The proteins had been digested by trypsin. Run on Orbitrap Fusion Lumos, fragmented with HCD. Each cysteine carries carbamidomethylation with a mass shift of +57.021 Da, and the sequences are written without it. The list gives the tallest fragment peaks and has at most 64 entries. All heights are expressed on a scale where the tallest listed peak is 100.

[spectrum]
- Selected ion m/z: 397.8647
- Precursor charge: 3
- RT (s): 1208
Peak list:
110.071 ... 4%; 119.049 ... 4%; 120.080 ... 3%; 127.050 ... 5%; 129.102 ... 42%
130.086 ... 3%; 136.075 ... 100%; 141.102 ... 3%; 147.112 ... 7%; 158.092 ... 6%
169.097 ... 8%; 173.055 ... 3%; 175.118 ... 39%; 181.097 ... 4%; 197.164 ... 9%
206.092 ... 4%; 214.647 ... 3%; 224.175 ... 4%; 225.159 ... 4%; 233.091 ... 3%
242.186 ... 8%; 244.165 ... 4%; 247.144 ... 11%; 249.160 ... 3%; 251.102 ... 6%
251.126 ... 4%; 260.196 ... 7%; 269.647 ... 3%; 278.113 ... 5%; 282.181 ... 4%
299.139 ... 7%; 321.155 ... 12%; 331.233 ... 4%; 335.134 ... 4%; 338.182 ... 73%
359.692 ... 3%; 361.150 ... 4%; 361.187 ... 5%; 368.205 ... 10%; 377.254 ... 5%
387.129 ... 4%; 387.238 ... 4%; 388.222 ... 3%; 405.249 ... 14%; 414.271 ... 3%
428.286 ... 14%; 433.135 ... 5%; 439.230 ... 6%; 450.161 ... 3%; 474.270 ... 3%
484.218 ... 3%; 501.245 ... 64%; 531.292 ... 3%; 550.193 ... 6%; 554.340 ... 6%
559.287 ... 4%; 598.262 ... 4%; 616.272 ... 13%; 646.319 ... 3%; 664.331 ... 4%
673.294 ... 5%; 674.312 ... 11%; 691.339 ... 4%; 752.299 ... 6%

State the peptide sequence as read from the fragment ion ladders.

The 3+ precursor ion, m/z 397.8647, has neutral mass 1190.572 Da.

y series, read from the C-terminus, beginning at water plus a proton (19.018):
y1 175.118: +156.100 = R
y2 338.182: +163.064 = Y
y3 501.245: +163.063 = Y
y4 616.272: +115.027 = D
y5 673.294: +57.022 = G
From the last y ion to the intact peptide (MH+): 518.29 = a gap, not read here

b series read N-terminus first; origin at a proton (1.007):
b2 242.186: +241.179 = perhaps K + L/I (order unknown)
b3 405.249: +163.063 = Y
b? 691.339: +286.090 = a gap, not read here
Delta mass, final b ion to full peptide (MH+ minus water): 482.23 = a gap, not read here

Given the precursor mass, the b ion at 405.249 and the y ion at 673.294 break bonds that are 114.04 apart: N

That gives [241.179]YNGDYYR; these steps do not settle the rest.

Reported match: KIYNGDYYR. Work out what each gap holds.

- KI: calculated 241.179, observed 241.179
Peptide mass: 1190.572 Da (calculated).

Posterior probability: 0.99
Marked peaks: y1 = 175.118 | y2 = 338.182 | y3 = 501.245 | y3^2+ = 251.126 | y4 = 616.272 | y5 = 673.294 | b2 = 242.186 | b3 = 405.249 | b6 = 691.339 | y1-NH3 = 158.092 | y2-NH3 = 321.155 | y3-NH3 = 484.218 | y4-H2O = 598.262 | b2-H2O = 224.175 | b2-NH3 = 225.159 | b3-H2O = 387.238 | b3-NH3 = 388.222 | b5-NH3 = 559.287 | b6-NH3 = 674.312 | a3 = 377.254 | int(GD) = 173.055 | int(YN) = 278.113 | int(YNG) = 335.134 | int(YNGD) = 450.161 | Imm-Y = 136.075